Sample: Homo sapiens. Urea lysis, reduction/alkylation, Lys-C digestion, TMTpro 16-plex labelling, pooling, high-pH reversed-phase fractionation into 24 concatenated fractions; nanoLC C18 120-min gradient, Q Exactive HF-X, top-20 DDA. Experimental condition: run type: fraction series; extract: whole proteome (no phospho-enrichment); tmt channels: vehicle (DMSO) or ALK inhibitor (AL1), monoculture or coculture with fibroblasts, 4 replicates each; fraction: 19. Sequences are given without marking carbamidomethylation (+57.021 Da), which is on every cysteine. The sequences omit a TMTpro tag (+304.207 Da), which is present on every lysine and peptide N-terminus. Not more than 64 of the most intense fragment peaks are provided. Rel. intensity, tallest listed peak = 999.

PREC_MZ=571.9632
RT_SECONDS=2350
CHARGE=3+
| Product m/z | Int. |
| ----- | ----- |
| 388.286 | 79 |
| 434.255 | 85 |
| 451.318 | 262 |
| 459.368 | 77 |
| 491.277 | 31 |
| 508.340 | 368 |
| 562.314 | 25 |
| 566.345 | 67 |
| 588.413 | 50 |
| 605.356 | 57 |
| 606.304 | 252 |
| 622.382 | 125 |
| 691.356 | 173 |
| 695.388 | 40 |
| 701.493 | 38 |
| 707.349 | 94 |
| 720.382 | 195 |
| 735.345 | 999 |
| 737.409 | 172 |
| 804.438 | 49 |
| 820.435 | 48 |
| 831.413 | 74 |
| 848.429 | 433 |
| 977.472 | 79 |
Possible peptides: {"EGDELEDNGK": "very strong"}
Mods: only the fixed ones | Mass error: -2.1 ppm | Share of listed intensity explained: 83% | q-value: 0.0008 | Protein: AP-3 complex subunit beta-1 (AP3B1, O00203) | Residues the ladder does not order: none
Fragment annotation: 735.35 (b4) | 848.43 (b5) | 508.34 (y2) | 451.32 (y1) | 606.30 (b3) | 720.38 (y4-17) | 737.41 (y4) | 622.38 (y3) | 707.35 (a4) | 434.26 (b1) | 977.47 (b6) | 605.36 (y3-17) | 820.44 (a5) | 491.28 (b2)